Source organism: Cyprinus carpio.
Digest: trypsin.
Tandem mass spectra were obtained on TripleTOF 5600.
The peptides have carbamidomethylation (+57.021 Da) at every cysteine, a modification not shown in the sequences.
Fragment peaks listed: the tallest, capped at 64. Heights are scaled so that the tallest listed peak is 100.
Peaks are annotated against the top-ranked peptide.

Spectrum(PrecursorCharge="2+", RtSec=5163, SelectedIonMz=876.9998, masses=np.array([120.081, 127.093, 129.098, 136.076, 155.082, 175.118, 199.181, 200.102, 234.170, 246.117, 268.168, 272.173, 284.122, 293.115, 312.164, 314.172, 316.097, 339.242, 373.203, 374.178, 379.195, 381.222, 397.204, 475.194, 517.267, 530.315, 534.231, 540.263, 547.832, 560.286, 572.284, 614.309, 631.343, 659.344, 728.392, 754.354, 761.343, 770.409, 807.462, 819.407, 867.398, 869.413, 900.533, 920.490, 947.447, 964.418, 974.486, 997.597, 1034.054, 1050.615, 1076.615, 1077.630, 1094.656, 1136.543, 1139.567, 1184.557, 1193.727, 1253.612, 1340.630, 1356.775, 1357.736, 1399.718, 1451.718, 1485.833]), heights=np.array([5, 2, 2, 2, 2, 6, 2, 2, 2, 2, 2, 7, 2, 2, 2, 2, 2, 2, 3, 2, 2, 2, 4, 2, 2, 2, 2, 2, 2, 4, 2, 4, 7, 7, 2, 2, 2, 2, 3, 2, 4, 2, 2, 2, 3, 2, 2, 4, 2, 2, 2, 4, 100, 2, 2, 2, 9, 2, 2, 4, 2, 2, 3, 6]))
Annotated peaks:
Imm-Y 136.076
b2 155.082
y1 175.118
b3 268.168
int(EY) 293.115
b4-H2O 379.195
b4 397.204
y10^2 547.832
a6 631.343
b6 659.344
y8 900.533
y9 997.597
y10-NH3 1077.630
y10 1094.656
y11 1193.727
y12 1356.775
y13 1485.833
Possible identities:
1. GPIEYVPPATVEVLLR, almost certain, 99%
Mods: none | Formula: C82H133N19O23 | Monoisotopic mass: 1751.9822 Da | Backbone bonds with an ion: 8 of 15 | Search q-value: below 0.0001